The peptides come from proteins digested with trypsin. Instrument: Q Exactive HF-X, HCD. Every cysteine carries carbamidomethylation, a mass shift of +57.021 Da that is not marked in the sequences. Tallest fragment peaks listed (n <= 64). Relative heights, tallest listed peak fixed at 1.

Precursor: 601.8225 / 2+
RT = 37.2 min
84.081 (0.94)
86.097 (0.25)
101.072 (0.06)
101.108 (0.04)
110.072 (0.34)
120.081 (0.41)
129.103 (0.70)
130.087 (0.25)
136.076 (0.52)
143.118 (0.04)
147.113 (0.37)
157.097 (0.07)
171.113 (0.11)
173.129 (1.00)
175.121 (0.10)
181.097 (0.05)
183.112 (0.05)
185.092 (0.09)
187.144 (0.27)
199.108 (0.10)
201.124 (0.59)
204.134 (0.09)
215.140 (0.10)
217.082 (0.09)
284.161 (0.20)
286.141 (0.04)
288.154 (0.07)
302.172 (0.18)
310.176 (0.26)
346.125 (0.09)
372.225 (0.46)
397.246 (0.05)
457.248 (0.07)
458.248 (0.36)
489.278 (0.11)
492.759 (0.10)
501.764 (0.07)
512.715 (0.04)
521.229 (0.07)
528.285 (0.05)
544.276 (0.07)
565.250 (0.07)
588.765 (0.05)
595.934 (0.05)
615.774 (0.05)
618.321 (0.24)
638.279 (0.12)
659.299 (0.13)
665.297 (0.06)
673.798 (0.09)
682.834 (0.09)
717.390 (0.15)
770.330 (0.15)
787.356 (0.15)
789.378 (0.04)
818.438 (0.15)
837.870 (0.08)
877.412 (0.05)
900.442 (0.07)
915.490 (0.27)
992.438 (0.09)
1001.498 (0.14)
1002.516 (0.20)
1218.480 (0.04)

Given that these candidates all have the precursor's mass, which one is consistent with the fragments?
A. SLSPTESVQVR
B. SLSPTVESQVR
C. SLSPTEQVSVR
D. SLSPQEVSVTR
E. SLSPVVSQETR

Answer: B, SLSPTVESQVR. The counts of b and y ions that match are 9 for A, 11 for B, 9 for C, 8 for D and 8 for E.

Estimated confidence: very strong, 99%
Marked peaks: 173.129 is a2, 201.124 is b2, 458.248 is y8^2+, 915.490 is y8, 86.097 is imm. L/I, 618.321 is y5, 1002.516 is y9, 717.390 is y6, 818.438 is y7, 489.278 is y4, 175.121 is y1, 492.759 is y9-H2O^2+, 501.764 is y9^2+, 288.154 is b3, 101.072 is imm. Q, 183.112 is b2-H2O, 286.141 is internal SPT
Likely co-fragmented peptide: SITIQDGDPAGK/2 at m/z 601.31, with 147.113 is y1, 204.134 is y2, 302.172 is b3, 372.225 is y4, 544.276 is y6, 659.299 is y7, 787.356 is y8, 900.442 is y9